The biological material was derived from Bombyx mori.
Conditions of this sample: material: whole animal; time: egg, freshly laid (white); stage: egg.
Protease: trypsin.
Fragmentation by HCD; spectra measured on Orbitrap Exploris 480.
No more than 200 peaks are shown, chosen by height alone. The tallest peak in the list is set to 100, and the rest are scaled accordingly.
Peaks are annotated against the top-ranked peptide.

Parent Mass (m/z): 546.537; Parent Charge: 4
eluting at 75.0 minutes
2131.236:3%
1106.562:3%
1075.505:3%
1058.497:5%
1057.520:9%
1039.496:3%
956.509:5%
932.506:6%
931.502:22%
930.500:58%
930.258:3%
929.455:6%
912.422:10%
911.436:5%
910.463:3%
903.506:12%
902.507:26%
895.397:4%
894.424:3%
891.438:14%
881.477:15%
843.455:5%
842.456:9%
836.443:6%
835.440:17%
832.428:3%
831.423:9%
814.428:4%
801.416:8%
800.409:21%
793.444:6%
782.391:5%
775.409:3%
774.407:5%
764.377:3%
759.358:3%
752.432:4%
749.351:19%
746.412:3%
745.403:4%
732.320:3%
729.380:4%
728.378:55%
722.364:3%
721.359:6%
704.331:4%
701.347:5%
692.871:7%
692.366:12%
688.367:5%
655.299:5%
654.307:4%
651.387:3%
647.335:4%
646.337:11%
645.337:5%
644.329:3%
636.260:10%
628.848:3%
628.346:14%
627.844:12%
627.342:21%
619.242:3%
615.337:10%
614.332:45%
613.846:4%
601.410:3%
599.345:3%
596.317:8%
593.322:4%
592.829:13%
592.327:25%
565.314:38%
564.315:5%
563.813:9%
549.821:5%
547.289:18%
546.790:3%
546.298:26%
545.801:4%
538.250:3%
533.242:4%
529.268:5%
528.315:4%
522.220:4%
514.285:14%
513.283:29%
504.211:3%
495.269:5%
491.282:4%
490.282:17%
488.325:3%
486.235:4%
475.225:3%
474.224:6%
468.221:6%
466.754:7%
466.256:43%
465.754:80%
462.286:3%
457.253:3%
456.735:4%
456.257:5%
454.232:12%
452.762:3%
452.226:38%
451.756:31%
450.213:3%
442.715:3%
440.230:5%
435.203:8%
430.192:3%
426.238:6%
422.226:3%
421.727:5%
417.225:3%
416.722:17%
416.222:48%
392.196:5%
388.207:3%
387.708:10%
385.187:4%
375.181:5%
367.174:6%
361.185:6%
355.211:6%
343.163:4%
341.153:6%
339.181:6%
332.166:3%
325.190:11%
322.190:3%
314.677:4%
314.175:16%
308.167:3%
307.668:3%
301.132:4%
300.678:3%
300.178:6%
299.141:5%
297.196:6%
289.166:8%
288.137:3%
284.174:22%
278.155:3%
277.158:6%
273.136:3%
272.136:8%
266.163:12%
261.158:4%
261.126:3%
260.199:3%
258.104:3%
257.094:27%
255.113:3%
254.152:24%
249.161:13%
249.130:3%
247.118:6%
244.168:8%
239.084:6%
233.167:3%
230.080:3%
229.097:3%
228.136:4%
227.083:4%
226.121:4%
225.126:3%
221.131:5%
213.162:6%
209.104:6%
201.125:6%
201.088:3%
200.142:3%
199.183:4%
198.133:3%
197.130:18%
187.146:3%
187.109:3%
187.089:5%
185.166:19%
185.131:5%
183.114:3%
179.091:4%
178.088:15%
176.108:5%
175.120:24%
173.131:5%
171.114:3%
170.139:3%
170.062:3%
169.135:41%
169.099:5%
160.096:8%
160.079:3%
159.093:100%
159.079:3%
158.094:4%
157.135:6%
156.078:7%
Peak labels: 159.093 -> W immonium; 465.754 -> b8^2+; 930.500 -> b8; 728.378 -> precursor^3+; 416.222 -> b7^2+; 614.332 -> y6; 466.256 -> b8^2+ isotope; 169.135 -> internal VP-CO; 513.283 -> y5; 902.507 -> a8; 592.327 -> b11^2+; 254.152 -> internal GVP; 931.502 -> b8 isotope; 284.174 -> y2; 800.409 -> y7; 627.342 -> b5; 197.130 -> internal VP; 490.282 -> b4; 416.722 -> b7^2+ isotope; 314.175 -> b5^2+; 514.285 -> y5 isotope; 628.346 -> b5 isotope; 592.829 -> b11^2+ isotope; 692.366 -> b13^2+; 903.506 -> a8 isotope; 266.163 -> y2-H2O; 454.232 -> internal PVGAE; 325.190 -> internal PVGA; 387.708 -> b6^2+; 615.337 -> y6 isotope; 912.422 -> y8-NH3; 1057.520 -> y10; 563.813 -> b10^2+; 831.423 -> b7; 596.317 -> y6-H2O; 801.416 -> y7 isotope; 160.096 -> W immonium isotope; 466.754 -> b8^2+ 2nd isotope; 692.871 -> b13^2+ isotope; 209.104 -> internal AH; 355.211 -> y3; 929.455 -> y8; 932.506 -> b8 2nd isotope; 367.174 -> internal GTAH; 495.269 -> y5-H2O; 911.436 -> y8-H2O; 782.391 -> y7-H2O; 392.196 -> y7-NH3^2+; 529.268 -> y10^2+; 456.257 -> y4; 774.407 -> b6; 564.315 -> b10^2+ isotope; 228.136 -> internal VGA; 491.282 -> b4 isotope; 301.132 -> internal YH; 314.677 -> b5^2+ isotope; 171.114 -> internal VA; 307.668 -> y6^2+; 170.139 -> internal VP-CO isotope; 273.136 -> internal YH-CO; 462.286 -> a4; 746.412 -> a6; 198.133 -> internal VP isotope; 159.079 -> internal TG; 417.225 -> b7^2+ 2nd isotope; 599.345 -> a5; 288.137 -> internal WT; 201.088 -> internal AE; 775.409 -> b6 isotope; 388.207 -> b6^2+ isotope; 1039.496 -> y10-H2O; 308.167 -> y6^2+ isotope; 832.428 -> b7 isotope
Hits:
  RVAYHFGVPVGAEWTGTAHK, probability 0.99
Modified residues: none
Calculated mass: 2182.1072 Da
Explained intensity: 57%
Cleavages seen: 14 of 19
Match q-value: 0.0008